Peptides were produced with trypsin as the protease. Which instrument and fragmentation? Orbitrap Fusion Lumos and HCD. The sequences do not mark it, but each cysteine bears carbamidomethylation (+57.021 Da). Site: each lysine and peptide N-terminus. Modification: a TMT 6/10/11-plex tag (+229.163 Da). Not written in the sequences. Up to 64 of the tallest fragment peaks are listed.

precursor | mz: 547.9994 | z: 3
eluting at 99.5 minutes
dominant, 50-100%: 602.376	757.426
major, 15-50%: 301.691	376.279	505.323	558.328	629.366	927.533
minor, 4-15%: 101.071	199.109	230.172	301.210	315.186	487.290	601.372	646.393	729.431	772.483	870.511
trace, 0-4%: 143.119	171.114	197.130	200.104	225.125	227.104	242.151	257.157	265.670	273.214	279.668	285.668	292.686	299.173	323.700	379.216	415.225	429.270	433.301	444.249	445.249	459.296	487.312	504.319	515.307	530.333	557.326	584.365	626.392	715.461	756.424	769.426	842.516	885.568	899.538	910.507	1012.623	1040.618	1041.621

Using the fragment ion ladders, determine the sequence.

Neutral precursor mass: 1640.976 Da, from m/z 547.9994 at charge 3+.

y-ion series, C-terminus onward, starting at 19.018 (water plus a proton):
y1 376.279: +357.261 = K(+229.16)
y2 505.323: +129.044 = E
y3 602.376: +97.053 = P
y4 715.461: +113.085 = L/I
y5 772.483: +57.022 = G
y6 885.568: +113.085 = L/I
Whole peptide (MH+) minus the last y ion: 756.42 = a gap of unknown composition

b-ion series, N-terminus onward, starting at 1.007 (a proton):
b1 301.210: +300.203 = A with the terminal +229.16
b2 487.290: +186.080 = W
b3 558.328: +71.038 = A
b4 629.366: +71.038 = A
b5 757.426: +128.060 = Q
b6 870.511: +113.085 = L/I
b7 927.533: +57.022 = G
b8 1040.618: +113.085 = L/I
What remains between the final b ion and the whole peptide (MH+, less water)? 583.36 = a gap of unknown composition

Spectrum assigned to AWAAQLGLPEK (calc. 1640.966 Da). Telling L from I takes more than these masses.

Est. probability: 99%
Labelled peaks: Q immonium (101.071); LG-CO internal (143.119); LG internal (171.114); PE-CO internal (199.109); AQ internal (200.104); PE internal (227.104); whole tag (230.172); QL internal (242.151); a1 (273.214); y3-H2O^2 (292.686); QLG internal (299.173); b1 (301.210); y3^2 (301.691); y1 (376.279); a2 (459.296); b2 (487.290); y2-H2O (487.312); y2 (505.323); a3 (530.333); b3 (558.328); y3-H2O (584.365); a4 (601.372); y3 (602.376); b4 (629.366); y4 (715.461); a5 (729.431); b5 (757.426); y5 (772.483); a6 (842.516); b6 (870.511); y6 (885.568); a7 (899.538); b7-NH3 (910.507); b7 (927.533); a8 (1012.623); b8 (1040.618); b8 M+1 (1041.621)